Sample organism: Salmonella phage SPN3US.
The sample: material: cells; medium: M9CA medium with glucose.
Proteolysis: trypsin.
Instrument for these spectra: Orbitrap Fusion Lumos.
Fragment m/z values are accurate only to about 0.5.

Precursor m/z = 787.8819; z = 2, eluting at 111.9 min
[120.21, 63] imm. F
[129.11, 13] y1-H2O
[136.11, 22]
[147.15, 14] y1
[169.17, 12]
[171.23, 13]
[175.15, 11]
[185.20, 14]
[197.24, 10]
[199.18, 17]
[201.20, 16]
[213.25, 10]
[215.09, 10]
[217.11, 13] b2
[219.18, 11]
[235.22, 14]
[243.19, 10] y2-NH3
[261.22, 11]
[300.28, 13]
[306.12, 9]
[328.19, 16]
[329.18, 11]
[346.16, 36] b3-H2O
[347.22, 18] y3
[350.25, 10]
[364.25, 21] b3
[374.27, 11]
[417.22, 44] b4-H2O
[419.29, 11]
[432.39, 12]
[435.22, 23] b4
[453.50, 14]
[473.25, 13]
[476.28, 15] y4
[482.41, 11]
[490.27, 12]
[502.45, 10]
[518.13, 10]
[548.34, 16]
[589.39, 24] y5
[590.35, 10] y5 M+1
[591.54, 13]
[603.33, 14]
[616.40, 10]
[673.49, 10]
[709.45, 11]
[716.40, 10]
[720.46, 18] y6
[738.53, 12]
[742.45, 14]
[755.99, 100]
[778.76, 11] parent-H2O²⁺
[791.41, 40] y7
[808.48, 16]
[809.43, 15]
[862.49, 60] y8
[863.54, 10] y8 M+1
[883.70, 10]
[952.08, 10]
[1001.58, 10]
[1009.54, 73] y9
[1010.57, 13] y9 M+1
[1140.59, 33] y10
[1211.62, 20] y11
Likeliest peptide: ESFAMFAAMLESLK 99%
Chemical formula: C71H111N15O21S2
Share of listed intensity explained: 49%
Cleavages seen: 11 of 13
Residues the ladder does not order: E1-S2, S12-L13